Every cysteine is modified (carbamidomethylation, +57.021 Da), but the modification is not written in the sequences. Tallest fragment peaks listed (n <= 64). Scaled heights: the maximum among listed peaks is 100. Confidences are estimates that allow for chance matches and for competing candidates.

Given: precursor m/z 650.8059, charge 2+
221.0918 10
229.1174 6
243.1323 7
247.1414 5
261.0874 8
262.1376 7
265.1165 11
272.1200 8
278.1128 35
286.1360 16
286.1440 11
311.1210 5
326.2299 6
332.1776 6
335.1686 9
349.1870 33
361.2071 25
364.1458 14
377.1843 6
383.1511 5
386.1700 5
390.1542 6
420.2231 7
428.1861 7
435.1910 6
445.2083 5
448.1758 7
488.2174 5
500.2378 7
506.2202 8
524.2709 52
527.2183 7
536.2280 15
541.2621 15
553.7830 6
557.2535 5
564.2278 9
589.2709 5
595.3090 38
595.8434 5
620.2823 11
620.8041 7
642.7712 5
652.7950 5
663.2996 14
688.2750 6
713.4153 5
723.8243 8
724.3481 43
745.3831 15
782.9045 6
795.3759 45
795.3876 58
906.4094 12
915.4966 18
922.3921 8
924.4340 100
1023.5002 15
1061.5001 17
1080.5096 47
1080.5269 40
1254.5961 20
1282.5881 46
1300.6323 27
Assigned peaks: 262.1376 y2; 361.2071 y3; 524.2709 y4; 595.3090 y5; 724.3481 y6; 795.3876 y7; 924.4340 y8; 1023.5002 y9; 1080.5269 y10; 221.0918 b2; 278.1128 b3; 377.1843 b4; 506.2202 b5; 906.4094 y8-H2O; 488.2174 b5-H2O; 922.3921 b9-H2O; 349.1870 a4; 229.1174 internal VE
Peptide call: GYGVEAEAYVDK
Estimated confidence: 99%
Other contenders: none close
Calculated monoisotopic mass: 1299.5983 Da; Precursor mass error: -0.8 ppm; Backbone bonds with an ion: 9 of 11; Precursor neutral mass: 1299.597 Da; Stretches of unproven order: G1-Y2, D11-K12

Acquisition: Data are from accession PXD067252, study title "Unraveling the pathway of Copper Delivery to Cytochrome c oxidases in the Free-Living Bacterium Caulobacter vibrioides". The sample was prepared from Caulobacter vibrioides NA1000. Digestion: trypsin. Instrument: timsTOF Pro.